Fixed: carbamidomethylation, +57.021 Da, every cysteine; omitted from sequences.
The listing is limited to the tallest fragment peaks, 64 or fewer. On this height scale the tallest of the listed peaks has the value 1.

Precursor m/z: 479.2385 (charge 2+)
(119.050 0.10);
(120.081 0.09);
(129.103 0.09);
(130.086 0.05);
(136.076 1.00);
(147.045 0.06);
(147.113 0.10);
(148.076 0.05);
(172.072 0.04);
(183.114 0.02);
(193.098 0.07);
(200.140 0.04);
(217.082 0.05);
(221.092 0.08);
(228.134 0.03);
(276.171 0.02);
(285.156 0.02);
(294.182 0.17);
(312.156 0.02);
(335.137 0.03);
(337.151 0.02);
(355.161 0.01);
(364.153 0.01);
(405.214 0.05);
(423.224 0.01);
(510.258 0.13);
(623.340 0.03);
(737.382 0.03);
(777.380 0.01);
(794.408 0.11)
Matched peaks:
* 147.11 = y1 +K
* 294.18 = y2 +F
* 423.22 = y3 +E
* 510.26 = y4 +S
* 623.34 = y5 +I
* 737.38 = y6 +N
* 794.41 = y7 +G
* 221.09 = b2 +YG
* 335.14 = b3 +N
* 129.10 = y1-H2O
* 130.09 = y1-NH3
* 276.17 = y2-H2O
* 405.21 = y3-H2O
* 777.38 = y7-NH3
* 193.10 = a2
* 172.07 = int GN
* 200.14 = int NI-CO
* 217.08 = int SE
* 228.13 = int NI
* 285.16 = int GNI
* 364.15 = int SEF
* 120.08 = Imm-F
* 136.08 = Imm-Y
Peptide: YGNISEFK, firm, 99%
Chemical formula: C44H64N10O14
Calculated monoisotopic mass: 956.4603 Da
Explained intensity: 89%
Cleavages seen: 7 of 7
Protein match: Lipoprotein (HMPREF9195_02372, A0AA87NN64)
Location: 118-125
Order not shown by the fragments: none

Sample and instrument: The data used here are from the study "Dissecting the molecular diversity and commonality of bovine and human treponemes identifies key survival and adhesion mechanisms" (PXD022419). Sample conditions: material: cell pellet. enzyme=trypsin. What were the spectra measured on? Q Exactive.